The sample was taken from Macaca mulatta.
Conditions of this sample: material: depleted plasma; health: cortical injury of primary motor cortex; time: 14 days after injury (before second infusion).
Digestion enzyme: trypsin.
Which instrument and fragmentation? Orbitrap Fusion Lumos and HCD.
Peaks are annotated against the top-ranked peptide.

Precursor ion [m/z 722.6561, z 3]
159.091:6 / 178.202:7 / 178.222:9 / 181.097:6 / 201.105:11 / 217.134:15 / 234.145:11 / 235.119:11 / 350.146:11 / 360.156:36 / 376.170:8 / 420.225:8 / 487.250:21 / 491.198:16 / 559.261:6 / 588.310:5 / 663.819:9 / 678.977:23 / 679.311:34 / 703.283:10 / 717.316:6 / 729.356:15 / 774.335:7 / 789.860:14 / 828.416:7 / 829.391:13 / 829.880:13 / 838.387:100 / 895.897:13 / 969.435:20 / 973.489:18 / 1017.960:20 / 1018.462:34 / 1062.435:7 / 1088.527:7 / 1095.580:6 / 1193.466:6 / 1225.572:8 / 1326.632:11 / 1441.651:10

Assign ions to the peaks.
y2+ +SK (234.145), y3+ +W (420.225), y7+ (973.489), y7++ (487.250), y8+ +D (1088.527), y9+ +H (1225.572), y10+ +T (1326.632), y10++ (663.819), y11+ +D (1441.651), y12++ +H (789.860), y13++ +P (838.387), y14++ +D (895.897), y15++ +F (969.435), y16++ +P (1017.960), y16+++ (678.977), b3+ +MPF (376.170), b4+ +D (491.198), b10+ (1193.466), y13-NH3++ (829.880), a2+ (201.105), internal PH (235.119), internal DPH (350.146), internal PFD (360.156), internal PHDTHD (703.283), W immonium (159.091), y16+++ isotope (679.311), y16++ isotope (1018.462)

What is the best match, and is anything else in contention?
MPFDPHDTHDSRFYWSK, 0.99